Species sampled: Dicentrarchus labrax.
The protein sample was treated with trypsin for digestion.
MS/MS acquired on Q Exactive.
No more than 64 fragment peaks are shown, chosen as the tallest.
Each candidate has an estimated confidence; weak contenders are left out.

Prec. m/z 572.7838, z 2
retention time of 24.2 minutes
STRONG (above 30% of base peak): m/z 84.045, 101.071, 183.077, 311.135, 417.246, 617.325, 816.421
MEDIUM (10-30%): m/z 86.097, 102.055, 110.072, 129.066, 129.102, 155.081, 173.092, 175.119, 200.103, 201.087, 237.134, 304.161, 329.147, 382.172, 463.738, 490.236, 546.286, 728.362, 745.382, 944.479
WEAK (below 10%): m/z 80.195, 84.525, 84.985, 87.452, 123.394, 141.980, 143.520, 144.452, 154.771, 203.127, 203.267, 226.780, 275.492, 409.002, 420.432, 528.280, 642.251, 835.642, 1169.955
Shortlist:
1. EAQAQAELER (confident)
Molecular formula: C46H77N15O19
Theoretical neutral mass: 1143.5520 Da
Intensity explained: 76%
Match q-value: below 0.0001
From protein: B30.2/SPRY domain-containing protein (si:ch211-14a17.10, A0A8P4GA14)
Taxon: Dicentrarchus labrax
Measured neutral mass: 1143.553 Da
Annotated peaks: 84.045 -> E-H2O immonium, 86.097 -> L/I immonium, 101.071 -> Q immonium, 102.055 -> a1, 173.092 -> a2, 175.119 -> y1, 183.077 -> b2-H2O, 200.103 -> internal AQ, 201.087 -> b2, 304.161 -> y2, 311.135 -> b3-H2O, 329.147 -> b3, 382.172 -> b4-H2O, 417.246 -> y3, 463.738 -> y8-H2O(2+), 528.280 -> y4-H2O, 546.286 -> y4, 617.325 -> y5, 728.362 -> y6-NH3, 745.382 -> y6, 816.421 -> y7, 944.479 -> y8